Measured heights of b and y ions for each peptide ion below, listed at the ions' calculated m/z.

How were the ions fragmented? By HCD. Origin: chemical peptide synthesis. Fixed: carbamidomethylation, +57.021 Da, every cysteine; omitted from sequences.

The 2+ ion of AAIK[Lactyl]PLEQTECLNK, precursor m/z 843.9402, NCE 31
(143.0815 8218) b2
(147.1128 10000) y1
(256.1656 8018) b3
(261.1557 8091) y2
(374.2398 4724) y3
(398.2342 501) b7++
(446.7133 417) y7++
(456.2816 7544) b4
(512.7873 518) b9++
(553.3344 1011) b5
(577.3086 886) b10++
(663.3130 223) y5
(666.4185 202) b6
(764.3607 795) y6
(770.8875 1046) b13++
(795.4611 383) b7
(892.4193 6543) y7
(1024.5674 323) b9
(1231.5988 1312) y10
(1313.6406 263) b11

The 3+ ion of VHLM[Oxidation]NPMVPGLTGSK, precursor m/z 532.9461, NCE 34
(147.1128 1083) y1
(234.1448 369) y2
(237.1346 286) b2
(291.1663 900) y3
(306.1521 874) b5++
(330.1898 2888) y7++
(350.2187 406) b3
(354.6785 1707) b6++
(392.2140 1653) y4
(497.2541 742) b4
(505.2980 488) y5
(562.3195 2106) y6
(611.2970 10000) b5
(659.3723 9956) y7
(749.3812 2102) y14++
(758.4407 1367) y8
(839.3903 1981) b7
(938.4587 364) b8

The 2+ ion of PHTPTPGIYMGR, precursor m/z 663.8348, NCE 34
(175.1190 600) y1
(232.1404 112) y2
(235.1190 10000) b2
(336.1666 908) b3
(363.1809 74) y3
(397.2049 204) y7++
(526.2442 238) y4
(534.2671 73) b5
(615.3084 136) y11++
(639.3283 101) y5
(696.3497 294) y6
(793.4025 1572) y7
(894.4502 338) y8
(991.5030 7866) y9
(1092.5507 3208) y10
(1229.6095 115) y11

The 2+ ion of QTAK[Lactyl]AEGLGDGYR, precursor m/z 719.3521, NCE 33
(175.1190 5264) y1
(230.1135 1306) b2
(301.1506 1897) b3
(338.1823 215) y2
(395.2037 5874) y3
(510.2307 289) y4
(567.2521 2411) y5
(655.3228 479) y12++
(680.3362 881) y6
(701.3464 829) b6
(737.3577 5508) y7
(758.3679 258) b7
(866.4003 5405) y8
(937.4374 10000) y9
(1137.5535 3376) y10
(1208.5906 4609) y11
(1309.6383 687) y12

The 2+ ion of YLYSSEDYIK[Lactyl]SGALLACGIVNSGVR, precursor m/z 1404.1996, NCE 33
(175.1190 3779) y1
(277.1547 10000) b2
(331.2088 2866) y3
(418.2408 3630) y4
(440.2180 3560) b3
(527.2500 1512) b4
(532.2838 8779) y5
(631.3522 9082) y6
(744.4363 1906) y7
(801.4577 7485) y8
(858.3516 7241) b7
(1021.4149 2490) b8
(1134.4990 1351) b9
(1386.7522 5161) y14

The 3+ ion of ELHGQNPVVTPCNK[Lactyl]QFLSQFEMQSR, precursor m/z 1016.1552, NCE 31
(175.1190 2355) y1
(243.1339 98) b2
(262.1510 4338) y2
(340.1616 232) b6++
(380.1928 1765) b3
(388.6879 2981) b7++
(390.2096 3191) y3
(399.1842 268) y6++
(438.2221 1047) b8++
(487.7563 318) b9++
(521.2501 3877) y4
(538.2802 354) b10++
(565.2729 1531) b5
(586.8066 334) b11++
(636.8057 69) y10++
(650.2927 3877) y5
(666.8219 43) b12++
(679.3158 5669) b6
(700.8350 86) y11++
(776.3686 492) b7
(797.3610 4458) y6
(800.8931 274) y12++
(857.9145 266) y13++
(875.4370 4419) b8
(925.4196 2766) y7
(937.9298 636) y14++
(974.5054 7993) b9
(986.4562 51) y15++
(1012.4517 10000) y8
(1036.9801 358) y16++
(1075.5531 5273) b10
(1086.5143 106) y17++
(1125.5358 5073) y9
(1136.0485 289) y18++
(1172.6058 17) b11
(1199.0864 28) b20++
(1272.6041 5352) y10
(1329.1279 17) b22++
(1332.6365 242) b12
(1334.1364 353) y22++
(1393.1572 152) b23++
(1400.6627 1963) y11
(1459.2078 46) y24++
(1600.7788 418) y12
(1714.8218 196) y13

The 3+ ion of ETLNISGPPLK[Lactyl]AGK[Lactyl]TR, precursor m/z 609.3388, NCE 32
(175.1190 2418) y1
(231.0975 567) b2
(267.1557 507) y4++
(276.1666 1221) y2
(302.6743 325) y5++
(344.1816 33) b3
(402.7323 638) y6++
(458.2245 680) b4
(476.2827 624) y3
(507.8008 1172) y8++
(533.3042 6519) y4
(556.3271 6733) y9++
(571.3086 1127) b5
(584.8379 589) y10++
(604.3413 10000) y5
(611.8375 14) b11++
(628.3539 710) y11++
(647.3561 97) b12++
(658.3406 179) b6
(715.3621 1824) b7
(798.4594 41) y14++
(804.4574 4409) y6
(812.4149 194) b8
(909.4677 18) b9
(917.5414 626) y7
(1014.5942 3596) y8
(1022.5517 624) b10
(1111.6470 389) y9
(1168.6685 251) y10
(1255.7004 350) y11

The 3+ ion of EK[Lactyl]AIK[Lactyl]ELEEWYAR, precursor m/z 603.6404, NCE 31
(175.1190 3425) y1
(246.1561 1771) y2
(298.1530 1295) y4++
(330.1660 4724) b2
(357.7053 2559) b5++
(401.2031 3750) b3
(409.2194 4382) y3
(422.2266 1268) b6++
(514.2871 4551) b4
(595.2987 10000) y4
(714.4033 2551) b5
(724.3413 8892) y5
(840.4356 487) y12++
(843.4458 3574) b6
(853.3839 5918) y6
(956.5299 554) b7
(966.4680 842) y7
(1095.5105 999) y8
(1214.6151 360) b9

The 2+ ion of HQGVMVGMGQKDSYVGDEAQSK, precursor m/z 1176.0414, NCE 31
(147.1128 872) y1
(234.1448 6191) y2
(266.1248 7705) b2
(323.1462 1890) b3
(362.2034 2795) y3
(422.2146 5659) b4
(433.2405 4045) y4
(553.2551 5938) b5
(562.2831 4517) y5
(652.3235 9624) b6
(677.3101 535) y6
(678.3134 1249) b13++
(709.3450 8013) b7
(734.3315 10000) y7
(833.4000 727) y8
(996.4633 3127) y9
(1043.4827 3743) y20++
(1083.4952 7207) y10
(1153.5605 4138) b11
(1198.5222 2656) y11
(1268.5874 4885) b12
(1511.6973 5137) y14
(1617.7512 927) b15
(1674.7727 1339) b16
(1699.7592 3208) y16
(1929.8680 1171) y18

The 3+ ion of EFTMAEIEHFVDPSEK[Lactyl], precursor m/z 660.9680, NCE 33
(110.0706 2162) y1++
(277.1183 1498) b2
(532.2613 10000) y4
(580.2669 654) y9++
(636.8090 1154) y10++
(647.2883 778) y5
(736.8488 2891) y12++
(746.3567 1205) y6
(822.3702 1832) b7
(893.4251 1742) y7
(1030.4840 1475) y8